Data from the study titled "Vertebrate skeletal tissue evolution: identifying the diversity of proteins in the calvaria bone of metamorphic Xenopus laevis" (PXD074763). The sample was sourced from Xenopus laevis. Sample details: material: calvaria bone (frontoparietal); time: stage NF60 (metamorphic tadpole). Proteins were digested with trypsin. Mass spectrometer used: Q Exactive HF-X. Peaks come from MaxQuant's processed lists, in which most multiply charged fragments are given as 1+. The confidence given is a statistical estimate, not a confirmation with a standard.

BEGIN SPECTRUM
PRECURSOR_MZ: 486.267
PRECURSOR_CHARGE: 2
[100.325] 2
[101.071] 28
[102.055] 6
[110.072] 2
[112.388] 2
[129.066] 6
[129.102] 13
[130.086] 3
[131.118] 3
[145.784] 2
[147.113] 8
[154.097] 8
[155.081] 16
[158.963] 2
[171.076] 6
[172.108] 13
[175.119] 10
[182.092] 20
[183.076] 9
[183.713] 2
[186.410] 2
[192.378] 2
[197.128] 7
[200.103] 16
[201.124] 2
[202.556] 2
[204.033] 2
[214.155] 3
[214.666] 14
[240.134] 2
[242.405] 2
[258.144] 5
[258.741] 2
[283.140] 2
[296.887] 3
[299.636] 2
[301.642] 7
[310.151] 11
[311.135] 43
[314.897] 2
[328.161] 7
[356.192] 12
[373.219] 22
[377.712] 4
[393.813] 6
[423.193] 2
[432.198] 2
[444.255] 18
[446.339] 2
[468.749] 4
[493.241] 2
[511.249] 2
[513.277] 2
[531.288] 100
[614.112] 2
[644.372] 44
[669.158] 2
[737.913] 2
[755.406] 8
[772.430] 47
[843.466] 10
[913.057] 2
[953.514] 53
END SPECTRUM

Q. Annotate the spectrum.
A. 101.071 is a1 | 172.108 is a2 | 175.119 is y1 | 182.092 is b2-H2O | 183.076 is b2-NH3 | 200.103 is b2 | 201.124 is internal IS | 310.151 is b3-H2O | 311.135 is b3-NH3 | 328.161 is b3 | 356.192 is y3-NH3 | 373.219 is y3 | 377.712 is y7-H2O++ | 444.255 is y4 | 511.249 is b5-NH3 | 513.277 is y5-H2O | 531.288 is y5 | 644.372 is y6 | 755.406 is y7-NH3 | 772.430 is y7 | 843.466 is y8

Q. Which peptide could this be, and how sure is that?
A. QAQISAPTR
Reliability: 99%

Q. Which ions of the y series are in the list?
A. y1, y3, y4, y5, y6, y7 and y8.

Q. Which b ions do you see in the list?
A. b2 and b3.